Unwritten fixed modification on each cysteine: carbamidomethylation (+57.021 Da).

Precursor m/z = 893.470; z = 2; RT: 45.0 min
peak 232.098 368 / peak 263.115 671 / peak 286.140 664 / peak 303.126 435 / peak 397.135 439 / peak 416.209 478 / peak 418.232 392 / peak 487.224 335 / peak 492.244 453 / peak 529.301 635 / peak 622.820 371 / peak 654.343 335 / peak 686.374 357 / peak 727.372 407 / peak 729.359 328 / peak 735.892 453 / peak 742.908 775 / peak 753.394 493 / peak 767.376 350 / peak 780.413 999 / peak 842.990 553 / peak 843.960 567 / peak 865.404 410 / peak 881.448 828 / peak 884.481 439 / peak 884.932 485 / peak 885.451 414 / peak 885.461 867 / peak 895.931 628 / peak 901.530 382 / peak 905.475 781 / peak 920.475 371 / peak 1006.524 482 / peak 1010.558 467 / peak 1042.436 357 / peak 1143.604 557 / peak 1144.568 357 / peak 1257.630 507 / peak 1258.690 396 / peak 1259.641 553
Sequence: SGSALINHTGVAEIFNR, 0.90
Modified residues: none; Chemical formula: C77H124N24O25; Bond coverage: 6 of 16; Protein match: Tubulin-like protein CetZ (NEF87_000709, A0ABY6HLN9); Measured neutral mass: 1784.925 Da; Residues the ladder does not order: S1-A4, G10-R17
Matched peaks: [(780.413, "b(8)"), (881.448, "b(9)"), (905.475, "y(8)"), (529.301, "b(6)"), (1143.604, "y(10)"), (1257.630, "y(11)"), (1006.524, "y(9)"), (416.209, "b(5)"), (303.126, "b(4)"), (920.475, "b(10)-H2O")]

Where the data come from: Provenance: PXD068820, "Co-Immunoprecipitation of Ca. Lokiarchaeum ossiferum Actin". Species sampled: Candidatus Lokiarchaeum ossiferum. Sample details: material: formaldehyde-crosslinked cell lysate; treatment: IgG beads (control); extract: immunoprecipitation, on-bead digest. Proteins were proteolysed with trypsin. Data acquired on timsTOF HT.